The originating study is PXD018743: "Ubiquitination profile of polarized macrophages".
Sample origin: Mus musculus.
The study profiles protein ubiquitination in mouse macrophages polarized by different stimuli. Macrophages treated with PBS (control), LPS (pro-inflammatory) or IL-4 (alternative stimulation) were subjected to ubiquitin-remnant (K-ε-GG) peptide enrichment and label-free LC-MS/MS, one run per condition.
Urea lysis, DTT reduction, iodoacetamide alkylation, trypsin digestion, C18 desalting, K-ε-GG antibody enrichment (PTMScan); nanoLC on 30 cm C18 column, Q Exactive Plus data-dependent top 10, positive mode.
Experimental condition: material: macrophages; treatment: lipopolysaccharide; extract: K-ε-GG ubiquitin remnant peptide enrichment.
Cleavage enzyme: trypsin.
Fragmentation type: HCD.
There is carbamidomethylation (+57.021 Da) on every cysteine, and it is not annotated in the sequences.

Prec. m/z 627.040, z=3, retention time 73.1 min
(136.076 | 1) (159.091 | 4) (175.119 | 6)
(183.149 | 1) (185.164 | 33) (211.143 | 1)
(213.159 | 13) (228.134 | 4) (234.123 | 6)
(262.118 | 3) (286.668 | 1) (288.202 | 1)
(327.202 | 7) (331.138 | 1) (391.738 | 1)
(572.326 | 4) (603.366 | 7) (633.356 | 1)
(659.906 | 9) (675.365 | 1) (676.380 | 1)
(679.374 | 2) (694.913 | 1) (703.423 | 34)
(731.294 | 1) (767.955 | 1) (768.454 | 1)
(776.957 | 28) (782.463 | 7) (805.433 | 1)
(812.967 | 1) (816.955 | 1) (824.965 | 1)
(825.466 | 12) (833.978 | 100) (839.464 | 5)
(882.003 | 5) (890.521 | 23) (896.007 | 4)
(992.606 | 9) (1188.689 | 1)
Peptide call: VLNFSLGRPLPLHFLR [confident, 99%]
Calculated mass: 1878.0992 Da | Backbone bonds with an ion: 11 of 15 | Protein: G2/mitotic-specific cyclin-B1 (Ccnb1, P24860) | Protein positions: 289-304 | Taxon: Mus musculus | Order not fixed by the main ion series: G7-R8, P9-L10, P11-L12, H13-F14
Identified fragments:
833.978,y14^2+
703.423,y12^2+
185.164,a2
776.957,y13^2+
890.521,y15^2+
213.159,b2
825.466,y14-17^2+
992.606,y8
659.906,y11^2+
782.463,y6
603.366,y10^2+
327.202,b3
234.123,int. NF-28
175.119,y1
882.003,y15-17^2+
228.134,int. LN
572.326,y4
262.118,int. NF
824.965,y14-18^2+
768.454,y13-18^2+ isotope
211.143,int. PL
1188.689,y10-17
767.955,y13-18^2+
288.202,y2
694.913,y12-17^2+
286.668,y4^2+
391.738,y6^2+
183.149,int. PL-28